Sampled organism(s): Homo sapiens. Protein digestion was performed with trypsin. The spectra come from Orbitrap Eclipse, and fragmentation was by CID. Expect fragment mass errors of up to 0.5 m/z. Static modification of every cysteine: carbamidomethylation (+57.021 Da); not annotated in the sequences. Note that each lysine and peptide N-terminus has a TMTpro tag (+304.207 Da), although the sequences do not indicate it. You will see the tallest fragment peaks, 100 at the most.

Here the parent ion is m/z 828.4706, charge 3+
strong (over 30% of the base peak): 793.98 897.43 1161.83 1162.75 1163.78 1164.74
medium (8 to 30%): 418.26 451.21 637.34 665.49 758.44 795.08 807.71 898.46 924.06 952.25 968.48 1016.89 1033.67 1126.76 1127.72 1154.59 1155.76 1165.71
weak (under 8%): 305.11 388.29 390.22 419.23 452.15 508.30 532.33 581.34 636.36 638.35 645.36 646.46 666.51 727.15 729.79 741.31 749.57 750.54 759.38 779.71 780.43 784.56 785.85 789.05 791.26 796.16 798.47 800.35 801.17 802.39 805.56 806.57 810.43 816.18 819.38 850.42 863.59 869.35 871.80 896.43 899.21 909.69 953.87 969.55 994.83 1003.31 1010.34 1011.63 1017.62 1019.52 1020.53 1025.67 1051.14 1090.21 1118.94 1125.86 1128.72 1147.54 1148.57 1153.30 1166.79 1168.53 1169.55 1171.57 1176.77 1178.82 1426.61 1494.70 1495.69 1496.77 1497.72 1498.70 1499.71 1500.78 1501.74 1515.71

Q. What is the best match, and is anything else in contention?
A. IYCQVGEKPYWK - 99%

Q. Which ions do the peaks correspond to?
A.
390.22	a1
418.26	b1
419.23	b1+i
451.21	y1
452.15	y1+i
581.34	b2
637.34	y2
638.35	y2+i
665.49	y5^2
741.31	b3
758.44	y7^2
793.98	b8^2
800.35	y3
807.71	y8^2
869.35	b4
897.43	y4
898.46	y4+i
924.06	b10^2
952.25	y10^2
968.48	b5
969.55	b5+i
1016.89	b11^2
1033.67	y11^2
1154.59	b7
1155.76	b7+i

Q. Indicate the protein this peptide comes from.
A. Thioredoxin domain-containing protein 17 (TXNDC17, Q9BRA2), residues 67 to 78.

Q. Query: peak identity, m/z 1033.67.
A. m/z 1033.67 is due to y11^2, that is, the last 11 residues (YCQVGEKPYWK), charge 2+.

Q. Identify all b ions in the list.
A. b1, b2, b3, b4, b5, b7, b8, b10 and b11.